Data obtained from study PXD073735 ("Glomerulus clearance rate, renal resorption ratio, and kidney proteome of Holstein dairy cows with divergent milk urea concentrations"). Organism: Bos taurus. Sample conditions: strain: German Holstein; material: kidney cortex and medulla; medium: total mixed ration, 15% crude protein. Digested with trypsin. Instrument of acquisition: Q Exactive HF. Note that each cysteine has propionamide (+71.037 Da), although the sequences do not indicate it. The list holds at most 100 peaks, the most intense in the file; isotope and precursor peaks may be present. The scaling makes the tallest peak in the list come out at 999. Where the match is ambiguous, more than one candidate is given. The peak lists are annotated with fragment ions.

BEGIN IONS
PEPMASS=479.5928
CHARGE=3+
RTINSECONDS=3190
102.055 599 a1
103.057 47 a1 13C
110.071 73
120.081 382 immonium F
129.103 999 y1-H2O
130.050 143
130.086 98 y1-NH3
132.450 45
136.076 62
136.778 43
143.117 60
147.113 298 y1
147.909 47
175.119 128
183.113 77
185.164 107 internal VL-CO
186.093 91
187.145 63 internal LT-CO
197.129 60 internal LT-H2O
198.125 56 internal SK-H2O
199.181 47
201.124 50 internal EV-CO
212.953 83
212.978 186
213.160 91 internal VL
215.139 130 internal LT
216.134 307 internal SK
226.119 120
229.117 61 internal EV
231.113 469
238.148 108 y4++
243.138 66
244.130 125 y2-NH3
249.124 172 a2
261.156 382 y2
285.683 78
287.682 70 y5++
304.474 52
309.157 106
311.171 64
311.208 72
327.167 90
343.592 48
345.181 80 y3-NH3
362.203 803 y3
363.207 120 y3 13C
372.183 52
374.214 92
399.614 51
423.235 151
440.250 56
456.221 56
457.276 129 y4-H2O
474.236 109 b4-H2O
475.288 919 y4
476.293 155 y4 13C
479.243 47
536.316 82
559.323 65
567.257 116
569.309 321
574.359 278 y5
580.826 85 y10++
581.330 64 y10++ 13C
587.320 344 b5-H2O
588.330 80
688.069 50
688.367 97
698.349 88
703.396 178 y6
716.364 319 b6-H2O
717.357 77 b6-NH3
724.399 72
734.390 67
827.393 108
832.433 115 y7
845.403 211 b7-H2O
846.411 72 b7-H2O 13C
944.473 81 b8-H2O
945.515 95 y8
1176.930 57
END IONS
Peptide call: EFSKLEEVLTNK (0.99)
Modified residues: none; Formula: C64H105N15O22; Theoretical neutral mass: 1435.7559 Da; Intensity explained: 68%; Bonds covered: 9 of 11; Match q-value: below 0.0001; Species: Bos taurus; Precursor neutral mass: 1435.757 Da; Stretches of unproven order: E1-F2, S3-K4